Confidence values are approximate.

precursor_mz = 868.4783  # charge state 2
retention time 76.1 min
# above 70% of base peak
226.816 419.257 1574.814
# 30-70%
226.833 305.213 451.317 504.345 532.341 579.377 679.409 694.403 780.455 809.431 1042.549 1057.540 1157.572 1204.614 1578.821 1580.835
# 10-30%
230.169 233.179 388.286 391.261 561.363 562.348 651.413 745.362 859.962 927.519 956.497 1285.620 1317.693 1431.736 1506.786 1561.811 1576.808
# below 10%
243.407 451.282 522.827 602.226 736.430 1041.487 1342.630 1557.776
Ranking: {"[+304.2071]-NIFTFDDQK[+304.2071]": "99%"}
Monoisotopic mass: 1734.9438 Da; Precursor mass error: -1.0 ppm; Share of listed intensity explained: 62%; Protein match: ABC-type dipeptide/oligopeptide/nickel transport systems (oppA, Q6MLN5); Residues: 53-61; Taxon: Bdellovibrio bacteriovorus; Order taken from the database: none
Assignments: 305.213 tag ion, 391.261 a1, 419.257 b1, 451.317 y1, 504.345 a2, 532.341 b2, 561.363 y2-H2O, 562.348 y2-NH3, 579.377 y2, 651.413 a3, 679.409 b3, 694.403 y3, 780.455 b4, 809.431 y4, 859.962 precursor-NH3++, 927.519 b5, 956.497 y5, 1042.549 b6, 1057.540 y6, 1157.572 b7, 1204.614 y7, 1285.620 b8, 1317.693 y8

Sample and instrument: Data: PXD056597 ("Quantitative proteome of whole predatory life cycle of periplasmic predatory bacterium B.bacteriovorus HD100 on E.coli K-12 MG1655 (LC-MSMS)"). The specimen is from Bdellovibrio bacteriovorus HD100. Sample details: strain: HD100 and K-12 MG1655; material: cell pellet; genotype: wild type; medium: Ca/HEPES buffer. Proteins were proteolysed with trypsin. Tandem mass spectra were obtained on Orbitrap Fusion Lumos.